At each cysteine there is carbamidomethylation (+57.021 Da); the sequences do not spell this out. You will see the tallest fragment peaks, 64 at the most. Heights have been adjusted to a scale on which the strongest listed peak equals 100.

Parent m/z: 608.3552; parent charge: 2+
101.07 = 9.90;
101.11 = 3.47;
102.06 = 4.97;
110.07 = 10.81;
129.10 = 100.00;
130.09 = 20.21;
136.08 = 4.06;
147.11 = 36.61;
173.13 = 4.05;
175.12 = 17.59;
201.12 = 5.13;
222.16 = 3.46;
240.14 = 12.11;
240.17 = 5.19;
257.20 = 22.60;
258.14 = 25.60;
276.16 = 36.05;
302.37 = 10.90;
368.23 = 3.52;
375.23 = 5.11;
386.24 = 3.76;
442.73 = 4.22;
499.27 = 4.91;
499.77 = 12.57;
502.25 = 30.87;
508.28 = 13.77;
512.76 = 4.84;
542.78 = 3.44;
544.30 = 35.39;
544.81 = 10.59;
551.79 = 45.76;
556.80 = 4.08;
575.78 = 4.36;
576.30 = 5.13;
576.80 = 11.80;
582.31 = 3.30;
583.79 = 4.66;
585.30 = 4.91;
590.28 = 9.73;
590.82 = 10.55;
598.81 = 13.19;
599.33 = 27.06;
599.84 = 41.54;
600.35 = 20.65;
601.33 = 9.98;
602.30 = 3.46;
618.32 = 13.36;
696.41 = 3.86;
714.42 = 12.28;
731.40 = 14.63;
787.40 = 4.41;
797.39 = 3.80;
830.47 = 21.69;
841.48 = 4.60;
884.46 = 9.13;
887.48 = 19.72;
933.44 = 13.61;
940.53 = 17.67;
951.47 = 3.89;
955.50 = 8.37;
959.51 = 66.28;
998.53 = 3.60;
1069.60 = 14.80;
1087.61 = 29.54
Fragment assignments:
147.11 y(1) +K
276.16 y(2) +E
375.23 y(3) +V
618.32 y(5) +NE
731.40 y(6) +I
830.47 y(7) +V
959.51 y(8) +E
1087.61 y(9) +K
544.30 y(9) 2+
257.20 b(2) +KK
386.24 b(3) +E
841.48 b(7)
940.53 b(8) +V
1069.60 b(9) +E
129.10 y(1)-H2O
130.09 y(1)-NH3
258.14 y(2)-H2O
240.17 b(2)-NH3
368.23 b(3)-H2O
101.11 a(1)
599.84 precursor-NH3 2+
102.06 imm. E
Peptide matches:
  KKEVINEVEK - 0.90
Elemental formula: C53H94N14O18
Monoisotopic mass: 1214.6871 Da
Bond coverage: 8 of 9
Protein: STE20-like serine/threonine-protein kinase (SLK, Q9H2G2)
Residues: 926-935

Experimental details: Sample source (organism): Homo sapiens. The sample: material: cultured breast cancer cells. Proteolytic enzyme: trypsin. Fragmentation: HCD.